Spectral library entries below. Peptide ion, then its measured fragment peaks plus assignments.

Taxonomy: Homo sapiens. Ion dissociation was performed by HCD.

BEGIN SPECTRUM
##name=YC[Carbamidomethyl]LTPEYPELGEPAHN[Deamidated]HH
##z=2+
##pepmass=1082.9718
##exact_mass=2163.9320
110.071 -- 643 "imm H"
136.076 -- 2708 "imm Y"
156.076 -- 1117 "y1"
181.097 -- 3633 "internal TP-H2O"
199.107 -- 1423 "internal TP"
215.139 -- 1208 "internal LT"
227.102 -- 3152 "internal PE"
233.091 -- 863
274.121 -- 897 "internal C[Carbamidomethyl]L"
275.125 -- 1141 "y2-H2O"
293.135 -- 1013 "y2"
296.106 -- 1294 "a2"
324.101 -- 10000 "b2"
328.149 -- 703 "internal TPE"
346.176 -- 2642
357.159 -- 1503 "internal C[Carbamidomethyl]LT-H2O"
375.168 -- 1506 "internal C[Carbamidomethyl]LT"
390.167 -- 2405 "internal PEY"
437.185 -- 2893 "b3"
520.220 -- 652 "b4-H2O"
538.230 -- 1025 "b4"
545.221 -- 1617 "y4"
558.240 -- 1757 "internal PAHN[Deamidated]H"
695.296 -- 650
713.310 -- 5190 "y6"
831.392 -- 980
899.363 -- 1316
915.398 -- 739
946.411 -- 1247
1001.994 -- 624
1012.450 -- 1307 "y9"
1055.479 -- 617
1109.472 -- 656
1220.524 -- 876
1238.554 -- 5586 "y11"
1240.540 -- 875
1335.555 -- 988
1401.582 -- 748
1473.610 -- 659
1627.710 -- 3018 "y14"
END SPECTRUM
Assignment confidence: near certain

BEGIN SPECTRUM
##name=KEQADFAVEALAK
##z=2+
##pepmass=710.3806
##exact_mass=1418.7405
120.080 -- 1144 "imm F"
129.102 -- 10000 "y1-H2O"
130.086 -- 2323 "y1-NH3"
147.113 -- 3440 "y1"
157.097 -- 2595
185.092 -- 1447
200.139 -- 1195 "y2-H2O"
216.134 -- 2068
218.149 -- 4846 "y2"
229.118 -- 1294 "internal VE"
240.134 -- 2842 "b2-H2O"
258.144 -- 1329 "b2"
300.119 -- 915
300.155 -- 873 "internal AVE"
312.155 -- 977
331.233 -- 1779 "y3"
368.192 -- 864 "b3-H2O"
386.204 -- 870 "b3"
402.271 -- 2366 "y4"
426.160 -- 953
509.744 -- 918 "b9++"
515.247 -- 1079
516.207 -- 1047
531.313 -- 1973 "y5"
572.265 -- 889 "b5"
630.379 -- 1184 "y6"
701.418 -- 1306 "y7"
719.338 -- 905 "b6"
790.371 -- 3228 "b7"
847.417 -- 1528
848.481 -- 1290 "y8"
889.442 -- 2303 "b8"
963.513 -- 1307 "y9"
1018.484 -- 2236 "b9"
1034.550 -- 1515 "y10"
1043.535 -- 4019
1089.519 -- 2668 "b10"
1162.611 -- 1542 "y11"
1258.662 -- 1109
1291.653 -- 1328 "y12"
END SPECTRUM
Assignment confidence: near certain

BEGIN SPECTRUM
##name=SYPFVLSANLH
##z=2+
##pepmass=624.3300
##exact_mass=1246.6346
110.072 -- 863 "imm H"
120.081 -- 316 "imm F"
136.076 -- 1240 "imm Y"
156.077 -- 3740 "y1"
178.087 -- 550
217.134 -- 8149 "internal PF-CO"
223.108 -- 8291 "a2"
245.129 -- 10000 "internal PF"
251.103 -- 1390 "b2"
269.161 -- 1215 "y2"
284.010 -- 1537
315.042 -- 538
316.204 -- 269
330.146 -- 494 "b3-H2O"
344.198 -- 6245 "internal PFV"
348.158 -- 268 "b3"
383.206 -- 749 "y3"
386.206 -- 604 "internal LSAN"
429.287 -- 679
454.242 -- 2034 "y4"
457.282 -- 1475 "internal PFVL"
471.991 -- 983
477.215 -- 822 "b4-H2O"
496.998 -- 585
499.280 -- 5210 "y9++"
507.970 -- 1163
541.274 -- 6362 "y5"
544.318 -- 297 "internal PFVLS"
566.303 -- 299
576.288 -- 859 "b5-H2O"
598.361 -- 643
636.350 -- 307 "y6-H2O"
637.339 -- 560 "y6-NH3"
654.359 -- 7739 "y6"
753.427 -- 7314 "y7"
753.559 -- 249
824.471 -- 280
842.492 -- 524
900.492 -- 1897 "y8"
997.548 -- 3037 "y9"
END SPECTRUM
Assignment confidence: very likely

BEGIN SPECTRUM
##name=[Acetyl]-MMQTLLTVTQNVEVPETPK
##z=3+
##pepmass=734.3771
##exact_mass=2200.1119
173.129 -- 452 "internal TV-CO"
201.124 -- 622 "internal TV"
212.103 -- 817 "internal QT-H2O"
215.139 -- 742 "internal TL"
227.103 -- 466 "internal PE"
230.114 -- 1349 "internal QT"
244.166 -- 2288 "y2"
260.106 -- 2512 "internal MQ"
286.158 -- 486 "y5++"
305.099 -- 1081 "b2"
322.126 -- 479
328.150 -- 1187 "internal PET"
343.144 -- 1206 "internal MQT-H2O"
344.156 -- 702 "internal TQN"
345.213 -- 1137 "y3"
361.154 -- 783 "internal MQT"
411.261 -- 498
433.158 -- 627 "b3"
443.226 -- 510 "internal VTQN"
516.195 -- 3071 "b4-H2O"
534.206 -- 1892 "b4"
553.299 -- 947 "y5-H2O"
571.309 -- 10000 "y5"
629.279 -- 3086 "b5-H2O"
647.290 -- 867 "b5"
670.377 -- 2979 "y6"
742.363 -- 447 "b6-H2O"
760.373 -- 523 "b6"
781.410 -- 876 "y7-H2O"
799.421 -- 7544 "y7"
843.411 -- 752 "b7-H2O"
898.490 -- 2108 "y8"
942.480 -- 634 "b8-H2O"
995.507 -- 451 "y9-NH3"
1012.532 -- 3206 "y9"
1123.566 -- 682 "y10-NH3"
1140.591 -- 849 "y10"
1241.639 -- 1818 "y11"
1340.707 -- 478 "y12"
1441.756 -- 496 "y13"
END SPECTRUM
Assignment confidence: near certain

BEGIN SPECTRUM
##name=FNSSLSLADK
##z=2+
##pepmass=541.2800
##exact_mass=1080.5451
110.072 -- 696
120.081 -- 10000 "imm F"
129.102 -- 1833 "y1-H2O"
130.086 -- 756 "y1-NH3"
136.076 -- 682
147.113 -- 1057 "y1"
173.128 -- 516 "internal SL-CO"
175.119 -- 756
187.144 -- 1154
201.123 -- 667 "internal SL"
213.992 -- 600
217.097 -- 2416
233.165 -- 734
244.129 -- 380 "y2-H2O"
245.092 -- 2096 "b2-NH3"
255.019 -- 469
256.003 -- 580
262.118 -- 1725 "b2"
262.140 -- 872 "y2"
265.998 -- 443
270.146 -- 417
274.013 -- 565
284.009 -- 3403
315.040 -- 741
318.182 -- 505
333.177 -- 1456 "y3"
373.149 -- 440
391.162 -- 429
401.145 -- 403
446.262 -- 747 "y4"
533.294 -- 2345 "y5"
549.262 -- 510 "b5"
646.378 -- 1469 "y6"
650.311 -- 2072
733.413 -- 1100 "y7"
763.393 -- 859
820.441 -- 2693 "y8"
917.462 -- 393 "y9-NH3"
934.484 -- 623 "y9"
967.481 -- 521
END SPECTRUM
Assignment confidence: near certain